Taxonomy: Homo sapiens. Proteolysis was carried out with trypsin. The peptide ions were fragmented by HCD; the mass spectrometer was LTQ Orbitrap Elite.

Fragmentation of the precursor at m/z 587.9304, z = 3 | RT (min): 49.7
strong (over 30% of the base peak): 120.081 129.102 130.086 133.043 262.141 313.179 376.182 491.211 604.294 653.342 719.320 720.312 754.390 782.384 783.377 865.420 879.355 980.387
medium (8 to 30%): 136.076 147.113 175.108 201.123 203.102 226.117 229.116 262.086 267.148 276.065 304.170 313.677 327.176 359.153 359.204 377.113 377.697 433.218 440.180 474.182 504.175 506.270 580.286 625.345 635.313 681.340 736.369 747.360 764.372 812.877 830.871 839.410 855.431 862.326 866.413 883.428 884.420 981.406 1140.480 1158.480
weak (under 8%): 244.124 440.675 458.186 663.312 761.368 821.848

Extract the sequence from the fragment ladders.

The precursor m/z of 587.9304 at charge 3+ translates to a neutral mass of 1760.769 Da.

Reading from the C-terminal end, the y series starts at water plus a proton (19.018):
y1 147.113: +128.095 = K
y2 262.141: +115.028 = D
y3 376.182: +114.041 = N
y4 491.211: +115.029 = D
y5 604.294: +113.083 = L/I
y6 719.320: +115.026 = D
y7 879.355: +160.035 = C(+57.02)
y8 980.387: +101.032 = T
MH+ minus the last y ion: 781.39 = unidentified residues

b series, N-terminal residue first, counted from a proton (1.007):
b2 203.102: +202.095 = possibly A + M, or T + T
b3 359.204: +156.102 = R
b4 506.270: +147.066 = F
b5 653.342: +147.072 = F
b6 782.384: +129.042 = E
b7 883.428: +101.044 = T
b9 1158.480: +275.052 = possibly C(+57.02) + D

From these steps alone: <gap 202.095>RFFETC[Carbamidomethyl]DLDNDK. L stands for leucine or isoleucine, which have the same mass.

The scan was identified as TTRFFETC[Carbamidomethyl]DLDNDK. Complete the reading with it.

202.095 = TT (calculated 202.095)
Calculated mass 1760.768 Da; observed 1760.769 Da.

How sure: almost certain, 99%
Annotated peaks: Imm-F (120.08) | y1-H2O (129.10) | y1-NH3 (130.09) | Imm-C(cam) (133.04) | y1 (147.11) | a2 (175.11) | int(DL-CO) (201.12) | b2 (203.10) | int(DL) (229.12) | int(TC[Carbamidomethyl]) (262.09) | y2 (262.14) | int(C[Carbamidomethyl]D) (276.07) | b5++ (327.18) | y3-NH3 (359.15) | b3 (359.20) | y3 (376.18) | int(TC[Carbamidomethyl]D) (377.11) | b7-H2O++ (433.22) | y7++ (440.18) | int(DLDN) (458.19) | y4-NH3 (474.18) | y4 (491.21) | int(C[Carbamidomethyl]DLD) (504.18) | b4 (506.27) | int(RFFE) (580.29) | y5 (604.29) | a5 (625.35) | b5 (653.34) | y6 (719.32) | a6 (754.39) | b6-H2O (764.37) | b6 (782.38) | y13-H2O++ (821.85) | y13++ (830.87) | a7 (855.43) | y7-NH3 (862.33) | b7-H2O (865.42) | b7-NH3 (866.41) | y7 (879.36) | b7 (883.43) | y8 (980.39) | b9-H2O (1140.48) | b9 (1158.48)